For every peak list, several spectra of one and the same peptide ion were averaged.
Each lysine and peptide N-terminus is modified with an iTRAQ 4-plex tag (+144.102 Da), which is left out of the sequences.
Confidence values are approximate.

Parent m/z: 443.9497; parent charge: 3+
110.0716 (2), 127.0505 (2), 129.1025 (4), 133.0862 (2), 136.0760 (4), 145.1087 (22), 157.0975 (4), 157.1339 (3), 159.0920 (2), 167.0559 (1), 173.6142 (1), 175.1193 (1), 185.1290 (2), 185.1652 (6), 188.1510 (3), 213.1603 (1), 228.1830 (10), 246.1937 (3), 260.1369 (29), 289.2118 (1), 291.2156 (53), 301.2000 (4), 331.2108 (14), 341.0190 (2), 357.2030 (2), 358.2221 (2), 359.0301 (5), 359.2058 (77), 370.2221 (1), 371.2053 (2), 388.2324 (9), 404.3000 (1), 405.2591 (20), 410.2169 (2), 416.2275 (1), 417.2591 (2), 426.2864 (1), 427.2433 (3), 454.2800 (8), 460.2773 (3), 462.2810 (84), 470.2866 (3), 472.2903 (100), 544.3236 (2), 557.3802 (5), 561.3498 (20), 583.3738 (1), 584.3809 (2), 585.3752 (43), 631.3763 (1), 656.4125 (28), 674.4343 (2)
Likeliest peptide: DVIIALVGNK - high
PTMs: only the fixed ones
Elemental formula: C55[13C]6H108N14[15N]2O16
Explained intensity: 89%
Bonds covered: 9 of 9
Fragment matches:
  291.2156 y1
  405.2591 y2
  462.2810 y3
  561.3498 y4
  674.4343 y5
  260.1369 b1
  359.2058 b2
  472.2903 b3
  585.3752 b4
  656.4125 b5
  388.2324 y2-NH3
  544.3236 y4-NH3
  454.2800 b3-H2O
  331.2108 a2
  557.3802 a4
  129.1025 int(VG-CO)
  157.0975 int(VG)
  157.1339 int(IA-CO)
  185.1290 int(IA)
  185.1652 int(VI-CO)
  213.1603 int(VI)
  145.1087 whole tag

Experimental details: Sample organism: Plasmodium falciparum. Fragmentation = HCD.